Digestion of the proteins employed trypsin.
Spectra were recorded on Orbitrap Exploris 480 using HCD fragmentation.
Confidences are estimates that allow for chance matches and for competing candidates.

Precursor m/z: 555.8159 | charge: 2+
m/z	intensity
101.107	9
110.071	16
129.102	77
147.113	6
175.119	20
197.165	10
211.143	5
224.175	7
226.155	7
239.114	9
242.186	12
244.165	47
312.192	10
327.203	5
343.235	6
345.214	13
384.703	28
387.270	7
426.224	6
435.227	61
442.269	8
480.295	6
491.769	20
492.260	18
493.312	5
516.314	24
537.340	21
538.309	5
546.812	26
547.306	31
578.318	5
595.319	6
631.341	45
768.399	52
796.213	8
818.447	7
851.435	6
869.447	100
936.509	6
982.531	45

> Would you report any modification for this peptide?
No.

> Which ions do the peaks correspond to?
175.119	y1 +R
387.270	y3 +LV
516.314	y4 +E
631.341	y5 +D
768.399	y6 +H
384.703	y6++
869.447	y7 +T
435.227	y7++
982.531	y8 +L
491.769	y8++
242.186	b2 +KL
343.235	b3 +T
480.295	b4 +H
595.319	b5 +D
936.509	b8 +ELV
851.435	y7-H2O
426.224	y7-H2O++
224.175	b2-H2O
101.107	a1
546.812	precursor-H2O++
547.306	precursor-NH3++
239.114	TH internal
110.071	imm(H)

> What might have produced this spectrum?
#1 KLTHDELVR, 99%

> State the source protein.
Rubrerythrin diiron-binding domain-containing protein (Amuc_2056, B2UP95), residues 25 to 33.